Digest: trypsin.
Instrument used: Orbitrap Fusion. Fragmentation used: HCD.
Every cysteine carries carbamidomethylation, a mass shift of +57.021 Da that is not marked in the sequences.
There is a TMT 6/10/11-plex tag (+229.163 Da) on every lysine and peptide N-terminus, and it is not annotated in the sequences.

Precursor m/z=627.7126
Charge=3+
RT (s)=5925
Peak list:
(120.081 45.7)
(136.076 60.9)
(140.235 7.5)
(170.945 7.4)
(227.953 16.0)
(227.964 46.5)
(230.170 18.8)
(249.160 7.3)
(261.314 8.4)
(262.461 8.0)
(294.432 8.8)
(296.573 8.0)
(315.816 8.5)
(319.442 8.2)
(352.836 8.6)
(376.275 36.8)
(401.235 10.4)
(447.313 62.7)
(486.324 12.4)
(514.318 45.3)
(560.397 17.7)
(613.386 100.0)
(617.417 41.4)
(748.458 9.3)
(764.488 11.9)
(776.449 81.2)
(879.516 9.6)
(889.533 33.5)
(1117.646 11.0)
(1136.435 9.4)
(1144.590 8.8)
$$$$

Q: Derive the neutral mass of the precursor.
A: Result 1880.116 Da; calc: (m/z − 1.00728) × 3.

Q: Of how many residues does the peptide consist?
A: Residues: 13.

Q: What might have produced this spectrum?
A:
1) GNLVYIIDFGLAK, probability 99%

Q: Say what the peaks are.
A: 376.275 (y1) | 447.313 (y2) | 560.397 (y3) | 617.417 (y4) | 764.488 (y5) | 879.516 (y6) | 401.235 (b2) | 514.318 (b3) | 613.386 (b4) | 776.449 (b5) | 889.533 (b6) | 1117.646 (b8) | 486.324 (a3) | 748.458 (a5) | 120.081 (F immonium) | 136.076 (Y immonium) | 230.170 (tag ion)

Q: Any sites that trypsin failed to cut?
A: Zero missed sites.

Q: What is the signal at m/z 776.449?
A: The peak at m/z 776.449 is the ion b5, which here means the first 5 residues (GNLVY), charge 1+.

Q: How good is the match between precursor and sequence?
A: That is an error of -0.9 ppm, since the calculated m/z is 627.7132.

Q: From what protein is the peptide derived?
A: Discs overgrown protein kinase (dco, O76324), residues 142 to 154.